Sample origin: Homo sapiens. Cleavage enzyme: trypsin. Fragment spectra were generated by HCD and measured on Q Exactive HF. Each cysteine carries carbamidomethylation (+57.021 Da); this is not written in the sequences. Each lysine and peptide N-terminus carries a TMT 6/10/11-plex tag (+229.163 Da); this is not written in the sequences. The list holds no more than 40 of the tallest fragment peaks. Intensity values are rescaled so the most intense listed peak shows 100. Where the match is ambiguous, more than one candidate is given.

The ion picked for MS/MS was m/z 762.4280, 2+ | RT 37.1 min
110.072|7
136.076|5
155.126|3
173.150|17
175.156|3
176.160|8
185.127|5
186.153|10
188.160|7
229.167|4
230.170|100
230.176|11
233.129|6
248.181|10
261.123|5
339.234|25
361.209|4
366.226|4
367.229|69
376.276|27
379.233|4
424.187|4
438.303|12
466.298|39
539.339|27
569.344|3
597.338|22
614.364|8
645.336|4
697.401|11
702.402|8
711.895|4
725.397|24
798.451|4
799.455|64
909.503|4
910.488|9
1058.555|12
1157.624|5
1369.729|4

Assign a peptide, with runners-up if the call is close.
HVMQPYYK
Certainty: confident, 99%

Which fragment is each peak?
110.072 imm. H
136.076 imm. Y
230.170 tag ion
233.129 int. PY-CO
261.123 int. PY
339.234 a1+
367.229 b1+
376.276 y1+
424.187 int. PYY
438.303 a2+
466.298 b2+
539.339 y2+
569.344 a3+
597.338 b3+
697.401 a4+
702.402 y3+
725.397 b4+
799.455 y4+
910.488 y5-NH3+
1058.555 y6+
1157.624 y7+

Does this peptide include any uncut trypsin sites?
The peptide contains none.

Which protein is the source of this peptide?
DNA-dependent protein kinase catalytic subunit (PRKDC, P78527), residues 783 to 790.